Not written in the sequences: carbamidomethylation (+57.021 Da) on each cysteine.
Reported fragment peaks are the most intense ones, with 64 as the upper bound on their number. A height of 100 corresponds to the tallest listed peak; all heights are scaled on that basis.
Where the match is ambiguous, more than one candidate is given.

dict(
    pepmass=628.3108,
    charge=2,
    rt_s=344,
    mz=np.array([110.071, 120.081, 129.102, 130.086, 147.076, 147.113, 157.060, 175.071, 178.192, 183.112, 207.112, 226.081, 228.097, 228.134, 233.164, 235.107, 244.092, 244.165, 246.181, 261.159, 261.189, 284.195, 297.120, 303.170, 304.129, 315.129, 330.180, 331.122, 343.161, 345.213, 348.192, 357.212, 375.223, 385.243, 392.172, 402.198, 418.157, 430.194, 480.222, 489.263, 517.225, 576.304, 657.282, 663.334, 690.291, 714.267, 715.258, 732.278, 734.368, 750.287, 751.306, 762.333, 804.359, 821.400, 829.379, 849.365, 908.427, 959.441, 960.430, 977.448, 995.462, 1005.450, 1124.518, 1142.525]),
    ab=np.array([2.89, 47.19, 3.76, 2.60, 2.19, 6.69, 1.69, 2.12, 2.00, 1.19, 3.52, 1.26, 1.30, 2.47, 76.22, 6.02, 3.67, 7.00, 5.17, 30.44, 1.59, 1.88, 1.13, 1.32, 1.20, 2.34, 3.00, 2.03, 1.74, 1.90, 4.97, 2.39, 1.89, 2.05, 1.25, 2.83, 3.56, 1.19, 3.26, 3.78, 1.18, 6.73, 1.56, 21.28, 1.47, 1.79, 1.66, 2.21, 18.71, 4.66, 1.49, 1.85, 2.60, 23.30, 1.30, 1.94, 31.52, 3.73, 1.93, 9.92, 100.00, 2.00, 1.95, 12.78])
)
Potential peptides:
* LFSSSASSNEVK	confident, 99%
Modified residues: none; Monoisotopic mass: 1254.6092 Da; Explained intensity: 87%; Neutral mass: 1254.607 Da
Annotated peaks: immonium F 120.081 | y1-H2O 129.102 | y1-NH3 130.086 | int. SS-CO 147.076 | y1 147.113 | int. SS-H2O 157.060 | int. SS 175.071 | int. FS-CO 207.112 | int. NE-H2O 226.081 | a2 233.164 | int. FS 235.107 | int. NE 244.092 | y2 246.181 | b2 261.159 | b3-H2O 330.180 | int. SNE 331.122 | int. NEV 343.161 | b3 348.192 | y3-H2O 357.212 | y3 375.223 | y8-H2O^2 402.198 | int. SSNE 418.157 | int. SNEV 430.194 | y4 489.263 | y5 576.304 | y6 663.334 | y7 734.368 | y8 821.400 | y9 908.427 | y10-H2O 977.448 | y10 995.462 | y11-H2O 1124.518 | y11 1142.525

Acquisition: Sample conditions: material: cells. Proteins were cut into peptides with trypsin. The data come from Orbitrap Fusion Lumos.